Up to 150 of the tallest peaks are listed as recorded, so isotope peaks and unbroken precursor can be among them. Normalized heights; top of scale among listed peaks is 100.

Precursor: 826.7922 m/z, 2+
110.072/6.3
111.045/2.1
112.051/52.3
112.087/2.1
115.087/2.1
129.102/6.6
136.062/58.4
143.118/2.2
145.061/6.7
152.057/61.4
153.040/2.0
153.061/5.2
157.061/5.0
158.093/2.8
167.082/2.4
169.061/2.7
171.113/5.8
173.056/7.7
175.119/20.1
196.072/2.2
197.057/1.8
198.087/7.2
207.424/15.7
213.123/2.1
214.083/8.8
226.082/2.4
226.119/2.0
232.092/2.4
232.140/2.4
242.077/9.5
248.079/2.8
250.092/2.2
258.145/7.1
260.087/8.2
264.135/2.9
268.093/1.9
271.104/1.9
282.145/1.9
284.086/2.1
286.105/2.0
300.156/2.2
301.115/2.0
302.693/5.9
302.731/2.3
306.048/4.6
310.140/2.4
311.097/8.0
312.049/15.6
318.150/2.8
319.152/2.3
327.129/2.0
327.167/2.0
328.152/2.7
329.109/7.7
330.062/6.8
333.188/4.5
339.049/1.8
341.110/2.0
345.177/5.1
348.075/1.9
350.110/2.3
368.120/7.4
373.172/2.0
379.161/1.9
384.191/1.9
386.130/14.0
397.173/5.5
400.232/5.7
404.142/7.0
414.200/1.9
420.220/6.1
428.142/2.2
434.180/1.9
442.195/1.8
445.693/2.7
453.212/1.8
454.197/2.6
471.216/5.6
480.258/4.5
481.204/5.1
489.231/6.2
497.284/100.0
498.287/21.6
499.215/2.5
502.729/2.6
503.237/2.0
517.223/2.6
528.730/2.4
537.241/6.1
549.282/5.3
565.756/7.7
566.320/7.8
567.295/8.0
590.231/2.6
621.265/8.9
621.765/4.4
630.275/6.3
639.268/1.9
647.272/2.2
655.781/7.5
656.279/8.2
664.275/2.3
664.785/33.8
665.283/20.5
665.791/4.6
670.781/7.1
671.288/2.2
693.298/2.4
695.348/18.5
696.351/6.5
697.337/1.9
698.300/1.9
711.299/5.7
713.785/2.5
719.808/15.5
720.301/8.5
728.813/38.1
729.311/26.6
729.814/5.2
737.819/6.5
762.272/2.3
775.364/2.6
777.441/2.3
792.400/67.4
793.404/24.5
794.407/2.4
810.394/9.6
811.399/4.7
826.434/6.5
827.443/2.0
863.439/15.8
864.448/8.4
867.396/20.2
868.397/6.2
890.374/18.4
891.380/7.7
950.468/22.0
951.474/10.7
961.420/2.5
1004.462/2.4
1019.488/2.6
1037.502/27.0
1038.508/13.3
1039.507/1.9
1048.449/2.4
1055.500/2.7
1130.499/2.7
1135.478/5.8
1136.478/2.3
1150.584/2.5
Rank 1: AGS[Phospho]EGS[Phospho]HGDGAFSTGR
Confidence: fairly high
Other contenders: -
Monoisotopic mass: 1651.5665 Da; Backbone bonds with an ion: 7 of 15; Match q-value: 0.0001; From protein: Uncharacterized protein (NCU07503, Q7SG39); Species: Neurospora crassa; Precursor neutral mass: 1651.570 Da
Fragment ions: immonium H (110.072), immonium R-NH3 (112.087), y1-NH3 (158.093), y1 (175.119), b3-H3PO4 (198.087), y2 (232.140), b4-H3PO4 (327.129), y3 (333.188), y8-NH3 2+ (397.173), y4 (420.220), y10 2+ (502.729), y11-H3PO4 2+ (537.241), y5-H2O (549.282), y12-H3PO4 2+ (565.756), y13-H3PO4 2+ (630.275), y7 (695.348), y7 isotope (696.351), y9 (867.396), y9 isotope (868.397), y10 (1004.462), y12-H3PO4 (1130.499)

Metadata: This sample is of Neurospora crassa origin. Protease: trypsin. Spectra were acquired on Q Exactive.